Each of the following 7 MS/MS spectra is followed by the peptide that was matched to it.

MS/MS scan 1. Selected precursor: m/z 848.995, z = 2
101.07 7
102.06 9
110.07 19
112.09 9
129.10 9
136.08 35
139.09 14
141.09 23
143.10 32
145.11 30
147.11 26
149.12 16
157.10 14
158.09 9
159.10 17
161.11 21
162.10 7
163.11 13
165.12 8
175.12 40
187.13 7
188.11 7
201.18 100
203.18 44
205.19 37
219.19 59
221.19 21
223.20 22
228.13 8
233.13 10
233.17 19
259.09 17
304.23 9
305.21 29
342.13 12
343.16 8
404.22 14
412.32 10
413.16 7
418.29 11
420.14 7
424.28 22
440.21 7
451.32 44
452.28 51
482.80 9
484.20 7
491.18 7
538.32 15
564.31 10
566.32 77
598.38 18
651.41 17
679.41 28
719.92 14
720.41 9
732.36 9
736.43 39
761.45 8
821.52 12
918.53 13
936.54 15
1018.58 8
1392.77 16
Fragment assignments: 451.32 is y1 +K[iTRAQ8plex]; 598.38 is y2 +F; 761.45 is y3 +Y; 1018.58 is y6 +GLS; 452.28 is b1 +[iTRAQ8plex]-F; 566.32 is b2 +N; 679.41 is b3 +L; 736.43 is b4 +G; 936.54 is b6 +LS; 918.53 is b6-H2O; 424.28 is a1; 538.32 is a2; 651.41 is a3; 136.08 is Imm-Y; 305.21 is whole tag
Hits: {"[iTRAQ8plex]-FNLGLSYFK[iTRAQ8plex]": "99%"}
Molecular formula: C68[13C]14H125N17[15N]2O19; Protein: DNA-directed RNA polymerase subunit beta (rpoB, A0T0D7); Measured neutral mass: 1695.975 Da

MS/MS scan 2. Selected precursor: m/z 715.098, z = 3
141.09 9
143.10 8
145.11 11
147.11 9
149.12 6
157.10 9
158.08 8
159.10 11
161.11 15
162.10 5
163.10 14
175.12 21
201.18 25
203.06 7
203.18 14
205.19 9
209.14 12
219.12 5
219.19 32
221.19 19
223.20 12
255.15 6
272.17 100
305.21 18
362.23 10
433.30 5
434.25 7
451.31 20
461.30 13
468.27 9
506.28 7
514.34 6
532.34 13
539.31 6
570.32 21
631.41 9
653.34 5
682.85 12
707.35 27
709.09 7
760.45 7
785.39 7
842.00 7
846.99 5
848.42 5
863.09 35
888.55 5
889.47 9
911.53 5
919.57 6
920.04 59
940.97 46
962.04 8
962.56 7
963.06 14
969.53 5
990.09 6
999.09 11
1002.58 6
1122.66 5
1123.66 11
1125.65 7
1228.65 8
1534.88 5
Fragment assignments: 451.31 is y1 +K[iTRAQ8plex]; 514.34 is y4^2 +SGK[iTRAQ8plex]; 842.00 is y10^2; 362.23 is b1 +[iTRAQ8plex]-G; 461.30 is b2 +V; 532.34 is b3 +A; 631.41 is b4 +V; 760.45 is b5 +E; 1002.58 is b7 +EL; 846.99 is b11^2; 433.30 is a2; 709.09 is prec-H2O^3; 305.21 is whole tag
Hits: {"[iTRAQ8plex]-GVAVEELNSGK[iTRAQ8plex]K[iTRAQ8plex]": "90%"}
Molecular formula: C73[13C]21H163N24[15N]3O28; Protein: Uncharacterized protein (PTTT1_LOCUS6283, A0A8J9X0Y9); Measured neutral mass: 2142.272 Da

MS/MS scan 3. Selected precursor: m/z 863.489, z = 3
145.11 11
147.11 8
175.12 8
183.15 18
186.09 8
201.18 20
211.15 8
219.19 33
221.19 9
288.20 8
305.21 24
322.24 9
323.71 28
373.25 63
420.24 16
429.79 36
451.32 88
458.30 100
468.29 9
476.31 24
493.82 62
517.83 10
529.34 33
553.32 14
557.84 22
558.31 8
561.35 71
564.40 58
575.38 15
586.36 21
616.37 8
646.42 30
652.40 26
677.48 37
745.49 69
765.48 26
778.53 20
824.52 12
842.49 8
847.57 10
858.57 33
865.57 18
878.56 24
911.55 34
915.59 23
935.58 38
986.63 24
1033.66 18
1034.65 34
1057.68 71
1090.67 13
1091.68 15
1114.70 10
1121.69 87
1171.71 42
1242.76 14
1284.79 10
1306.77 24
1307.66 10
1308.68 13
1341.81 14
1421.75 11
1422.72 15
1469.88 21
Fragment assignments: 451.32 is y1 +K[iTRAQ8plex]; 564.40 is y2 +L; 677.48 is y3 +L; 778.53 is y4 +T; 865.57 is y5 +S; 1033.66 is y7 +PA; 1090.67 is y8 +G; 553.32 is b2 +[iTRAQ8plex]-TF; 652.40 is b3 +V; 765.48 is b4 +L; 878.56 is b5 +L; 935.58 is b6 +G; 1034.65 is b7 +V; 305.21 is whole tag; 1091.68 is y8 13C
Hits: {"[iTRAQ8plex]-TFVLLGVTSEM[Oxidation]GPASTLLK[iTRAQ8plex]": "90%"}
Molecular formula: C103[13C]14H198N26[15N]2O34S; Protein: Uncharacterized protein (PTTT1_LOCUS8612, A0A8J9S0B7); Measured neutral mass: 2587.445 Da

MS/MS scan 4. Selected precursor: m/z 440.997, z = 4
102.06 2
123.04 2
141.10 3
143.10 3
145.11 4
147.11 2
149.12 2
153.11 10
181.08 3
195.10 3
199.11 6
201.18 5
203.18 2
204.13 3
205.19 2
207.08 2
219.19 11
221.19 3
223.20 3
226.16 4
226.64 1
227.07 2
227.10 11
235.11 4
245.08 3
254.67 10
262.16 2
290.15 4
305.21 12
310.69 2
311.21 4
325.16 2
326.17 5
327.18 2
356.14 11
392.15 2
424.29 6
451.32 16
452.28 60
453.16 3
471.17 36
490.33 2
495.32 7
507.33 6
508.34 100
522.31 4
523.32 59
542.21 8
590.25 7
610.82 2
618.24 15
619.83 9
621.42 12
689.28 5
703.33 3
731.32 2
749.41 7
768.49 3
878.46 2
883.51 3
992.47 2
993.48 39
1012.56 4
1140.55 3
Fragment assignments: 451.32 is y1 +K[iTRAQ8plex]; 226.16 is y1^2; 508.34 is y2 +G; 254.67 is y2^2; 621.42 is y3 +L; 311.21 is y3^2; 768.49 is y4 +F; 883.51 is y5 +D; 1012.56 is y6 +E; 619.83 is y8^2 +PE; 452.28 is b1 +[iTRAQ8plex]-F; 523.32 is b2 +A; 749.41 is b4 +PE; 878.46 is b5 +E; 993.48 is b6 +D; 1140.55 is b7 +F; 610.82 is y8-H2O^2; 424.29 is a1; 495.32 is a2; 199.11 is int. PE-CO; 227.07 is int. ED-H2O; 227.10 is int. PE; 245.08 is int. ED; 356.14 is int. PEE; 392.15 is int. EDF; 471.17 is int. PEED; 618.24 is int. PEEDF; 731.32 is int. PEEDFL; 102.06 is Imm-E; 305.21 is whole tag
Hits: {"[iTRAQ8plex]-FAPEEDFLGK[iTRAQ8plex]": "99%"}
Molecular formula: C68[13C]14H125N17[15N]2O23; Protein: Uncharacterized protein (PHATRDRAFT_44724, B7FVE9); Measured neutral mass: 1759.959 Da

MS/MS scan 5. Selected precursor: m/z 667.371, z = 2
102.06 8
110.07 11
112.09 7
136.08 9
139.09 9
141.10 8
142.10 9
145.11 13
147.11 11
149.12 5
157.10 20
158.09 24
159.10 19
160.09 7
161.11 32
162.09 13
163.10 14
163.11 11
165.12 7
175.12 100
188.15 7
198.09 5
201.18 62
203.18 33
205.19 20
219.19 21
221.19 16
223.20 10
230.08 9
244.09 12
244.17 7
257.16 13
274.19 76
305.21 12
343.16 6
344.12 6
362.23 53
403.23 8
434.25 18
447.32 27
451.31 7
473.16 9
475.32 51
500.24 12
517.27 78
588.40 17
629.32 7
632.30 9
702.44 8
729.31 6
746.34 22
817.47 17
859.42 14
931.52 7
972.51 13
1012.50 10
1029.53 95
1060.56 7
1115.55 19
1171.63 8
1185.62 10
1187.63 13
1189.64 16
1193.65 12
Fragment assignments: 175.12 is y1 +R; 274.19 is y2 +V; 403.23 is y3 +E; 517.27 is y4 +N; 632.30 is y5 +D; 746.34 is y6 +N; 859.42 is y7 +I; 972.51 is y8 +L; 362.23 is b1 +[iTRAQ8plex]-G; 475.32 is b2 +L; 588.40 is b3 +I; 702.44 is b4 +N; 817.47 is b5 +D; 931.52 is b6 +N; 1060.56 is b7 +E; 158.09 is y1-NH3; 257.16 is y2-NH3; 500.24 is y4-NH3; 729.31 is y6-NH3; 447.32 is a2; 230.08 is int. ND; 244.09 is int. NE; 343.16 is int. IND; 344.12 is int. NDN; 473.16 is int. NDNE; 102.06 is Imm-E; 112.09 is Imm-R-NH3
Hits: {"[iTRAQ8plex]-GLINDNEVR": "99%"}
Molecular formula: C49[13C]7H96N17[15N]O19; Protein: DUF3172 domain-containing protein (PTTT1_LOCUS25012, A0A8J9S5Z1); Measured neutral mass: 1332.727 Da

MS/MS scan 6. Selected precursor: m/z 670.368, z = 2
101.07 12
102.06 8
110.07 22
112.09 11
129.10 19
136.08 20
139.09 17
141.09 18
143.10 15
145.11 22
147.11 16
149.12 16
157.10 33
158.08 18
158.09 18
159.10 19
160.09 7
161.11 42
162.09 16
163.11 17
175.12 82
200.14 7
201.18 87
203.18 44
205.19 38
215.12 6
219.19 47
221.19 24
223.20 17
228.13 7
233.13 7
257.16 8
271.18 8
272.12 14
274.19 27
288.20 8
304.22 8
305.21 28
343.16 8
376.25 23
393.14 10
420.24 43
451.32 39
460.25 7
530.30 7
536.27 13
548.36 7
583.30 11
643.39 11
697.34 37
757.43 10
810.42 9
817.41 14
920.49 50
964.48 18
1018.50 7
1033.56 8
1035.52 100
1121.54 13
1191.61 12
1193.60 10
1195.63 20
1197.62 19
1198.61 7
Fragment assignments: 175.12 is y1 +R; 288.20 is y2 +L; 530.30 is y4 +QN; 643.39 is y5 +L; 757.43 is y6 +N; 920.49 is y7 +Y; 420.24 is b1 +[iTRAQ8plex]-D; 583.30 is b2 +Y; 697.34 is b3 +N; 810.42 is b4 +L; 158.09 is y1-NH3; 271.18 is y2-NH3; 1035.52 is b6-NH3; 101.07 is Imm-Q; 112.09 is Imm-R-NH3; 136.08 is Imm-Y
Hits: {"[iTRAQ8plex]-DYNLQNLR": "99%"}
Molecular formula: C51[13C]7H94N17[15N]O18; Protein: Uncharacterized protein (PTTT1_LOCUS11631, A0A8J9SHK6); Measured neutral mass: 1338.721 Da

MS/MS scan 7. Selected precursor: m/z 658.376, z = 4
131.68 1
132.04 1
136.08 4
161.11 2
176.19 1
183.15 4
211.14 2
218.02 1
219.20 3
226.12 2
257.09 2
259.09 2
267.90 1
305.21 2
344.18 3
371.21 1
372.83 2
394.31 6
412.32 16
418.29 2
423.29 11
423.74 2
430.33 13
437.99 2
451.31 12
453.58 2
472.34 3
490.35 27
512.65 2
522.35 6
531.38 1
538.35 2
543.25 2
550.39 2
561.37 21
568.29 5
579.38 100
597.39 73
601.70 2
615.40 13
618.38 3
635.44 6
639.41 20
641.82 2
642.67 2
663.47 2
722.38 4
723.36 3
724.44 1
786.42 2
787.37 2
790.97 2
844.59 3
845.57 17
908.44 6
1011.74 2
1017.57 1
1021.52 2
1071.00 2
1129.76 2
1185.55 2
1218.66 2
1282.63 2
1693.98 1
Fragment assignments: 451.31 is y1 +K[iTRAQ8plex]; 522.35 is y2 +A; 635.44 is y3 +L; 845.57 is y5 +PI; 423.29 is y5^2; 722.38 is b4; 908.44 is b6 +EG; 1021.52 is b7 +I; 1282.63 is b10 +GGF; 136.08 is Imm-Y; 305.21 is whole tag
Hits: {"[iTRAQ8plex]-M[Oxidation]AAQEGIGGFYAGLVPILAK[iTRAQ8plex]": "90%"}
Molecular formula: C107[13C]14H196N28[15N]2O32S; Protein: Mitochondrial phosphate carrier protein (PTTT1_LOCUS47326, A0A8J9SF90); Measured neutral mass: 2629.475 Da

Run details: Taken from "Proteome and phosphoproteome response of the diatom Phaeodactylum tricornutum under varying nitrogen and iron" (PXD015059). Organism of origin: Phaeodactylum tricornutum. Proteins were cut into peptides with trypsin. Data acquired on LTQ Orbitrap Velos.